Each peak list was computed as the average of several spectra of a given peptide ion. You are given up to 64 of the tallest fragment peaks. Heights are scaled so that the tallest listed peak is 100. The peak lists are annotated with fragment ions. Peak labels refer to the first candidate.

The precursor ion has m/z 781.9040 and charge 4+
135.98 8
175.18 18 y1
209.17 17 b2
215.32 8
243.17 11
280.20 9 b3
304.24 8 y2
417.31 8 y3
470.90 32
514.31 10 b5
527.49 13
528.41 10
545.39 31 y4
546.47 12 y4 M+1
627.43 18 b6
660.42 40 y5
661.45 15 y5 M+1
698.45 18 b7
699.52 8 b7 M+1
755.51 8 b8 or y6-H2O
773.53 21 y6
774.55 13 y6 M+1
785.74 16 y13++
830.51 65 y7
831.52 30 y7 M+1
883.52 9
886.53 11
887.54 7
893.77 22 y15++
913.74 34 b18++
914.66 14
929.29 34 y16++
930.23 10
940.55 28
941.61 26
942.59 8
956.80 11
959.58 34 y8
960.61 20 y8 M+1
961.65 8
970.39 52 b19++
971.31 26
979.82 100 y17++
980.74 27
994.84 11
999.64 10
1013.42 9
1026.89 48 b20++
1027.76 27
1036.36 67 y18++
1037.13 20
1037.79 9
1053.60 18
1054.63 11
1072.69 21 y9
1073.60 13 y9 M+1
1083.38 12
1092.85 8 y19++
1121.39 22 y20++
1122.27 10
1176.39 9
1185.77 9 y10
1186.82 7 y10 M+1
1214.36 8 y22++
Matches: {"AHASM(+15.99)LAGQ(+0.98)GLITATDRDIILEGLDQIER": 0.50, "AHASM(+15.99)LAGQGLITATDRDIILEGLDQ(+0.98)IER": 0.50}
Too few site-determining ions to place the modification firmly.

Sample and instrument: Organism(s): Zea mays. Fragmentation by HCD. Low-resolution MS/MS; allow 0.5 m/z on fragment masses.